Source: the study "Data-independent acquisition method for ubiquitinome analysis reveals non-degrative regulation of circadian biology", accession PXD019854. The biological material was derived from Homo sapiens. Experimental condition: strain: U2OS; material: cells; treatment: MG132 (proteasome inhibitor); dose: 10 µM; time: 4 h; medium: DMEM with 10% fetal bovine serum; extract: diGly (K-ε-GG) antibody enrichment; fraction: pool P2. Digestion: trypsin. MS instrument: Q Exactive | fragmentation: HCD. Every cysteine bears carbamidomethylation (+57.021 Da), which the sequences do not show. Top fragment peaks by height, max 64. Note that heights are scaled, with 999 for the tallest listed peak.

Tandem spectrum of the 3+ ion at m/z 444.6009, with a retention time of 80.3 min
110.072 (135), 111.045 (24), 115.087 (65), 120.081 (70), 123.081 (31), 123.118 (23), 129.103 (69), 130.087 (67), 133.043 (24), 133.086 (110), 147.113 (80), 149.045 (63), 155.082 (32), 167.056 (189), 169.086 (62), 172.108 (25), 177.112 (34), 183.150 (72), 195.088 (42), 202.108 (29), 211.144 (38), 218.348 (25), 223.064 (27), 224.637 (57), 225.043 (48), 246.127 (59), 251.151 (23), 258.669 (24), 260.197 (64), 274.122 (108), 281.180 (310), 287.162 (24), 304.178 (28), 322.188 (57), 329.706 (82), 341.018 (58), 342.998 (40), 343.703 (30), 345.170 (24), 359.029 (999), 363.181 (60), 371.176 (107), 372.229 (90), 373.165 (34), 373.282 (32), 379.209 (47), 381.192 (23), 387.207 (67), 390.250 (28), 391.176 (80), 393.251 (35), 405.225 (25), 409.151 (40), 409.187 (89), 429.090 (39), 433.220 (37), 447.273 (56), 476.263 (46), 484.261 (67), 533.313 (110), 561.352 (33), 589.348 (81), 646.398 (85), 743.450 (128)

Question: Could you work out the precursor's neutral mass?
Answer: 1330.781 Da, which is the difference m/z − 1.00728 multiplied by 3.

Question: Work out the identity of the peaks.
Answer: y1 147.113; y2 260.197; y3 373.282; y4 533.313; y5 646.398; y6 743.450; y6^2 372.229; b3 322.188; b4 379.209; b5 476.263; b6 589.348; b7^2 343.703; y1-H2O 129.103; y1-NH3 130.087; b3-H2O 304.178; a6 561.352; internal PLC 371.176; internal LCL 387.207; internal LHGP 405.225; internal LPLC 484.261; Imm-H 110.072; Imm-C(cam) 133.043

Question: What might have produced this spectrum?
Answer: ALHGPLPLCLLK, 99%

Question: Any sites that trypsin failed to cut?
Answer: No site was missed.